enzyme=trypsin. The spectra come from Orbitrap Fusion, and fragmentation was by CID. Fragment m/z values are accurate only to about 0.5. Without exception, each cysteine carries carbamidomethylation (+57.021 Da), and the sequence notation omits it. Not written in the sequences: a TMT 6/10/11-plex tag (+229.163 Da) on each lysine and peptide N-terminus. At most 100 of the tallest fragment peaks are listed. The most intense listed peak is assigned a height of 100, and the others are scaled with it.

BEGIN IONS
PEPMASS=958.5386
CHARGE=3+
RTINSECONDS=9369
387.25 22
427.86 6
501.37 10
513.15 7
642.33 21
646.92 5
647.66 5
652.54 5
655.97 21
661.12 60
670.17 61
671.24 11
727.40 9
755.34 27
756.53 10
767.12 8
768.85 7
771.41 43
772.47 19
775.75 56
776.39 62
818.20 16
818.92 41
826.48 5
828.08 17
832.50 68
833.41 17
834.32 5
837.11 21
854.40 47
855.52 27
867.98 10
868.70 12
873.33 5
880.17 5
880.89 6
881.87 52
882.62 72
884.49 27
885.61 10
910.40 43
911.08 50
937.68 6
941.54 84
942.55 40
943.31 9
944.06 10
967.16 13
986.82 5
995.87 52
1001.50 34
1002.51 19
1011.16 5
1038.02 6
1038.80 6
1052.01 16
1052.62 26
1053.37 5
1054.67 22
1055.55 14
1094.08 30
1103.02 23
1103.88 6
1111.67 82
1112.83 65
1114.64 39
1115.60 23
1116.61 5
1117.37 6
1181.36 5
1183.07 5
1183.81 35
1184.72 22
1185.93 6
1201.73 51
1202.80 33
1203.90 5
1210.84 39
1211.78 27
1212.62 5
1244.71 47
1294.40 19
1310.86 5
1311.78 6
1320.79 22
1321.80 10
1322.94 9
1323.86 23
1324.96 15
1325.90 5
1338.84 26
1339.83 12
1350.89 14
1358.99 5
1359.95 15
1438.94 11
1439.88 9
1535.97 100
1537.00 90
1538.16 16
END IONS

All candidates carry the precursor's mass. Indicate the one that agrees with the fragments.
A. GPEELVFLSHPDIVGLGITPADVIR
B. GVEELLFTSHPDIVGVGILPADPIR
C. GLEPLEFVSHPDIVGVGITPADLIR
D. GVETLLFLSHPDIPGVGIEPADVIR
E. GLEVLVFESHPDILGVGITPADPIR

Result: A, GPEELVFLSHPDIVGLGITPADVIR. The counts of b and y ions that match are 33 for A, 7 for B, 19 for C, 8 for D and 14 for E.

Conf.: 0.99
Peak annotations:
m/z 387.25: y3+
m/z 513.15: b3+
m/z 642.33: b4+
m/z 670.17: y6+ or b10++
m/z 727.40: a5+
m/z 755.34: b5+
m/z 756.53: b5+ 13C
m/z 767.12: b12-H2O++
m/z 771.41: y7+
m/z 772.47: y7+ 13C
m/z 776.39: b12++
m/z 826.48: a6+
m/z 828.08: y16-H2O++
m/z 832.50: b13++
m/z 837.11: y16++
m/z 854.40: b6+
m/z 855.52: b6+ 13C
m/z 880.89: y17++
m/z 881.87: b14++
m/z 884.49: y8+
m/z 885.61: y8+ 13C
m/z 910.40: b15++
m/z 941.54: y9+
m/z 942.55: y9+ 13C
m/z 967.16: b16++
m/z 995.87: b17++
m/z 1001.50: b7+
m/z 1002.51: b7+ 13C
m/z 1052.01: b18++
m/z 1054.67: y10+
m/z 1055.55: y10+ 13C
m/z 1103.02: b19++
m/z 1111.67: y11+
m/z 1112.83: y11+ 13C
m/z 1114.64: b8+
m/z 1115.60: b8+ 13C
m/z 1181.36: y22++
m/z 1201.73: b9+
m/z 1202.80: b9+ 13C
m/z 1210.84: y12+
m/z 1211.78: y12+ 13C
m/z 1294.40: y24++
m/z 1320.79: b10-H2O+
m/z 1321.80: b10-H2O+ 13C
m/z 1323.86: y13+
m/z 1324.96: y13+ 13C
m/z 1338.84: b10+
m/z 1339.83: b10+ 13C
m/z 1438.94: y14+
m/z 1439.88: y14+ 13C
m/z 1535.97: y15+
m/z 1537.00: y15+ 13C